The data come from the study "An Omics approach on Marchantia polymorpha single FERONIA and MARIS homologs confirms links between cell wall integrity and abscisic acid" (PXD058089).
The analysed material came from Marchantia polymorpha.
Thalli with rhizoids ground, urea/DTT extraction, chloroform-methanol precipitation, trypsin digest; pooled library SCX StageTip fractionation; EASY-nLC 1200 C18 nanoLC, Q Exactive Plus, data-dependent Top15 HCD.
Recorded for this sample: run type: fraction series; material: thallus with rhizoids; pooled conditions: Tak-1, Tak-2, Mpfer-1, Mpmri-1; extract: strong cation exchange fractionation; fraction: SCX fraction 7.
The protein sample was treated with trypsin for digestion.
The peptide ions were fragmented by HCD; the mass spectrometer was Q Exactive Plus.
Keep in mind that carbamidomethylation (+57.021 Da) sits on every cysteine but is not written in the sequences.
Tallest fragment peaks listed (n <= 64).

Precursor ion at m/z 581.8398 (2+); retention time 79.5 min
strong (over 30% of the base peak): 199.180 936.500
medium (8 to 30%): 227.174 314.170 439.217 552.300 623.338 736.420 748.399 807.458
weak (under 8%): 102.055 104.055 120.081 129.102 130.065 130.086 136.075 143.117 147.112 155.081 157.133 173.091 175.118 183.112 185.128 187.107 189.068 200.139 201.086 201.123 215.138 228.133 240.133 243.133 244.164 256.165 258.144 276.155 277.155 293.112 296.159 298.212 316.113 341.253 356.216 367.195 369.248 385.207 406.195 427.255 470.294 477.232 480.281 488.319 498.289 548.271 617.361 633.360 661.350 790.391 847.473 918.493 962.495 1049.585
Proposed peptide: LIEALALYEK (confidence 0.99)
Mods: none
Chemical formula: C55H91N11O16
Calculated monoisotopic mass: 1161.6645 Da
Bond coverage: 9 of 9
Order taken from the database: none
Peaks accounted for: 147.112 y1, 276.155 y2, 439.217 y3, 552.300 y4, 623.338 y5, 736.420 y6, 807.458 y7, 936.500 y8, 1049.585 y9, 227.174 b2, 356.216 b3, 427.255 b4, 129.102 y1-H2O, 130.086 y1-NH3, 258.144 y2-H2O, 918.493 y8-H2O, 199.180 a2, 157.133 internal AL-CO, 173.091 internal EA-CO, 185.128 internal AL, 201.086 internal EA, 215.138 internal IE-CO, 243.133 internal IE, 256.165 internal ALA, 277.155 internal LY, 293.112 internal YE, 296.159 internal IEA-H2O, 298.212 internal LAL, 314.170 internal IEA, 369.248 internal ALAL, 385.207 internal EALA, 406.195 internal LYE, 477.232 internal ALYE, 102.055 imm(E), 136.075 imm(Y)